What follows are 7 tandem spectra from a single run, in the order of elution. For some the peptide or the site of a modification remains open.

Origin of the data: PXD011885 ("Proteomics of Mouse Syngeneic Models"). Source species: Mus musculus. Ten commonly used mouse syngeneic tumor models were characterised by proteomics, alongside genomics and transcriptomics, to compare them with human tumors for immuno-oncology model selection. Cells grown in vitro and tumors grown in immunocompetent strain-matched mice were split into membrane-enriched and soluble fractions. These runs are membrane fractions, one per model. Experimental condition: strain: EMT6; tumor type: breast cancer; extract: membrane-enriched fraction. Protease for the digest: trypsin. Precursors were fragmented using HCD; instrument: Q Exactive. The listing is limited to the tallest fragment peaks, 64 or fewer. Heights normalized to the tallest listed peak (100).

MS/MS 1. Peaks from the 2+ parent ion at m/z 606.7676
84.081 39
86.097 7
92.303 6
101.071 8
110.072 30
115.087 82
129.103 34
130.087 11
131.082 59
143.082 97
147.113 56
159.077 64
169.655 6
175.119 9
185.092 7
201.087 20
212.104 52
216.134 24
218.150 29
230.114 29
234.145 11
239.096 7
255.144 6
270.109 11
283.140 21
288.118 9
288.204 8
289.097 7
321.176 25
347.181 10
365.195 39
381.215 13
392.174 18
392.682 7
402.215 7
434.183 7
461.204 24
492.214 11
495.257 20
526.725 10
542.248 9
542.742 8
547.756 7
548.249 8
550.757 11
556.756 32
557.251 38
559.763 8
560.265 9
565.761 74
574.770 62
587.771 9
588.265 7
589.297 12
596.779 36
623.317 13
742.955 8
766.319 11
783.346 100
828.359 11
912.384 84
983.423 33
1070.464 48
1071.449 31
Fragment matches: 147.113 y1+ +K, 218.150 y2+ +A, 381.215 y3+ +Y, 495.257 y4+ +N, 623.317 y5+ +Q, 783.346 y6+ +C[Carbamidomethyl], 392.174 y6++, 912.384 y7+ +E, 983.423 y8+ +A, 492.214 y8++, 1070.464 y9+ +S, 143.082 b2+ +AA, 230.114 b3+ +S, 129.103 y1-H2O+, 130.087 y1-NH3+, 766.319 y6-NH3+, 526.725 y9-H2O++, 212.104 b3-H2O+, 283.140 b4-H2O+, 115.087 a2+, 131.082 int(AS-CO), 159.077 int(AS), 201.087 int(AE), 270.109 int(SAE-H2O), 288.118 int(SAE), 289.097 int(C[Carbamidomethyl]Q), 84.081 imm(K-NH3), 101.071 imm(Q)
Proposed sequence: AASAEC[Carbamidomethyl]QNYAK
Match confidence: almost certain, 99%
PTMs: carbamidomethylation on C6; Molecular formula: C49H77N15O19S; Backbone bonds with an ion: 9 of 10; Protein: Ribosome-binding protein 1 (Rrbp1, Q99PL5); Position in protein: 1410-1420

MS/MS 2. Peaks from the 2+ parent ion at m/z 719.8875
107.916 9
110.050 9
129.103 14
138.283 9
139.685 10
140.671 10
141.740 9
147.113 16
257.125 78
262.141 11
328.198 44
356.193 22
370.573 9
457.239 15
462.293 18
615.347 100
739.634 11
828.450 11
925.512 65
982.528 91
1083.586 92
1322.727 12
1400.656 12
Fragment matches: 147.113 y1+ +K, 615.347 y6+, 828.450 y9+ +GGV, 925.512 y10+ +P, 982.528 y11+ +G, 1083.586 y12+ +T, 257.125 b3+ +AAN, 356.193 b4+ +V, 457.239 b5+ +T, 129.103 y1-H2O+, 328.198 a4+
Proposed sequence: AANVTGPGGVPVQGSK
Match confidence: highly likely, 90%
PTMs: none; Molecular formula: C61H103N19O21; Backbone bonds with an ion: 7 of 15; Protein: Y-box-binding protein 1 (Ybx1, P62960); Position in protein: 120-135

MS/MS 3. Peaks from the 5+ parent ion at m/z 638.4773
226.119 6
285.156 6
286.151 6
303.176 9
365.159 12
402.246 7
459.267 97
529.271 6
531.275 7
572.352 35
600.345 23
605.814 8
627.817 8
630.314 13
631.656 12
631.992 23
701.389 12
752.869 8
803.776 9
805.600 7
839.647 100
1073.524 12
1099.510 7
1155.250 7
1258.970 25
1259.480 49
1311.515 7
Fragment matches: 303.176 y2+ +QR, 402.246 y3+ +V, 459.267 y4+ +G, 572.352 y5+ +L, 286.151 b2+ +RE, 529.271 b4+ +DK, 1258.970 b21++, 839.647 b21+++, 285.156 int(GVQ), 1259.480 b21++ isotope
Proposed sequence: REDKEDEDDEDDDVSHVDEEDVLGVQR picked at isotope +1
Match confidence: highly likely, 90%
PTMs: none; Molecular formula: C126H195N37O60; Backbone bonds with an ion: 7 of 26; Protein: Peroxisomal membrane protein PEX14 (Pex14, Q9R0A0); Position in protein: 320-346

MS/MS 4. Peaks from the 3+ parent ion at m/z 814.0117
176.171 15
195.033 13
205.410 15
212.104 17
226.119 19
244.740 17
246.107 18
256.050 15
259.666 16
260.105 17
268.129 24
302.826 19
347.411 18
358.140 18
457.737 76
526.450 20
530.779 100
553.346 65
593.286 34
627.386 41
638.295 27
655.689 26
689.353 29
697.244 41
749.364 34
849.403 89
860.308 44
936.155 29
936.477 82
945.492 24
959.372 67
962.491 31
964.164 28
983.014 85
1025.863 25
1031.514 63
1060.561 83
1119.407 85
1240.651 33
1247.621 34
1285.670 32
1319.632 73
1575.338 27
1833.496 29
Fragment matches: 593.286 y6+, 849.403 y9+ +GQA, 962.491 y10+ +L, 1319.632 y13+ +PME, 697.244 b6+, 860.308 b7+ +Y, 959.372 b8+ +V, 1119.407 b9+ +C[Carbamidomethyl]
Proposed sequence: HEDGEEYVC[Carbamidomethyl]PMELGQASGSSQK picked at isotope +2
Match confidence: highly likely, 90%
PTMs: carbamidomethylation on C9; Molecular formula: C99H152N28O40S2; Backbone bonds with an ion: 7 of 21; Protein: Liprin-beta-1 (Ppfibp1, Q8C8U0); Position in protein: 877-898

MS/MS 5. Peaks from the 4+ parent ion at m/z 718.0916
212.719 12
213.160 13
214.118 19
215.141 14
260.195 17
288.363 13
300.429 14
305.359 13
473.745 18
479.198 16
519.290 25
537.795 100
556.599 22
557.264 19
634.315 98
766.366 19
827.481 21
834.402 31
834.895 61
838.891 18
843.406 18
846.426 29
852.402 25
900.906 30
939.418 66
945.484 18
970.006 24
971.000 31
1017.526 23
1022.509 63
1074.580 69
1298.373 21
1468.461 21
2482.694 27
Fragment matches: 519.290 y5+, 634.315 y6+ +D, 852.402 y8+ +SM, 939.418 y9+ +S, 843.406 b14++, 834.402 b14-H2O++, 834.895 b14-NH3++
Proposed sequence: QYESLSLFHHSNIEMLSSMDSASVR picked at isotope +1
Match confidence: about even, 60%

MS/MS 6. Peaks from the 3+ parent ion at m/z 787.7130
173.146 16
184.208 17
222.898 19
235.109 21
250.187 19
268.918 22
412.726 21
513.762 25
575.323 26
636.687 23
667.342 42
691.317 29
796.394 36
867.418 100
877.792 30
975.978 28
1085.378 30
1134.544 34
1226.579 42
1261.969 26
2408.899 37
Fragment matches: 667.342 y5+, 796.394 y6+ +E, 867.418 y7+ +A, 235.109 b2+ +YA, 691.317 b6+
Proposed sequence: YAVLDEATSALTEEAESELYR picked at isotope +1
Match confidence: highly likely, 90%
PTMs: none; Molecular formula: C102H158N24O40; Backbone bonds with an ion: 5 of 20; Protein: Lysosomal cobalamin transporter ABCD4 (Abcd4, O89016); Position in protein: 544-564

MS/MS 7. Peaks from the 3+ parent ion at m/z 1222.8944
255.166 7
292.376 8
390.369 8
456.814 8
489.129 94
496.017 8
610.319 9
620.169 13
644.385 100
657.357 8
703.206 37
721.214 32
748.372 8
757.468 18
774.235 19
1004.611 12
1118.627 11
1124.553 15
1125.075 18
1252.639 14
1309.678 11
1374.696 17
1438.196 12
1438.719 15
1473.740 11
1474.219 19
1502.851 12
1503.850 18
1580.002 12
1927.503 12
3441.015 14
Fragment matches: 644.385 y5+, 757.468 y6+ +I, 1118.627 y9+ +DVF, 1502.851 y13+, 1124.553 y18++, 1252.639 y20++ +QQ, 1438.196 y23++ +EEL, 1473.740 y24++ +A, 489.129 b4+, 620.169 b5+ +M, 721.214 b6+ +T, 703.206 b6-H2O+, 774.235 b7-H2O+, 1503.850 y13+ isotope
Proposed sequence: C[Pyro-carbamidomethyl]TEDMTAEELQQFFC[Carbamidomethyl]QYGEVVDVFIPKPFR
Match confidence: less likely, 35%